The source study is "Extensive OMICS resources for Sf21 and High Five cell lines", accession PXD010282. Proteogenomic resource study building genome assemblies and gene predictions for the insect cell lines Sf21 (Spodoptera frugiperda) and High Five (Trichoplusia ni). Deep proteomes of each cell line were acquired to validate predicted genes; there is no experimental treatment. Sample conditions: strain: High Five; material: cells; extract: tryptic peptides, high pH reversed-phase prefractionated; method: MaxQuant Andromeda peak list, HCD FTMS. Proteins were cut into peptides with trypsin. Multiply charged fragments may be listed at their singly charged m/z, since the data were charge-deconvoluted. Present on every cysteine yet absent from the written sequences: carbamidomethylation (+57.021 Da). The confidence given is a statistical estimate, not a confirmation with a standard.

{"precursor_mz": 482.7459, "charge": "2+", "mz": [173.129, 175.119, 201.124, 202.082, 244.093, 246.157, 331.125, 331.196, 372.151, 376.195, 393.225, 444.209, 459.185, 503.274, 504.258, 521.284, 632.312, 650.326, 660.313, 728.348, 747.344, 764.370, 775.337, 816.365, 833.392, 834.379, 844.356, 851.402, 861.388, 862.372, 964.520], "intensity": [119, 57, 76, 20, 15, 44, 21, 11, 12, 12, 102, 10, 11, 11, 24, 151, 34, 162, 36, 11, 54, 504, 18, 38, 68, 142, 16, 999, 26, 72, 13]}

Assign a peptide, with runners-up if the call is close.
1. ISNEQFAR (confidence 0.99)

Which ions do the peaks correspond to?
y1 at 175.119, y2 at 246.157, y3 at 393.225, y4 at 521.284, y5 at 650.326, y6 at 764.370, y7 at 851.402, b2 at 201.124, b4 at 444.209, y3-NH3 at 376.195, y4-H2O at 503.274, y4-NH3 at 504.258, y5-H2O at 632.312, y6-NH3 at 747.344, y7-H2O at 833.392, y7-NH3 at 834.379, a2 at 173.129, int(SN) at 202.082, int(NE) at 244.093, int(SNE) at 331.125, int(NEQ) at 372.151, int(SNEQ) at 459.185

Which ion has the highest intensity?
The ion y7 gives the peak at m/z 851.402; it corresponds to the last 7 residues (SNEQFAR), charge 1+.

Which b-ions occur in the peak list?
b2 and b4.

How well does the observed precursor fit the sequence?
Calculated m/z: 482.7460; error: -0.2 ppm.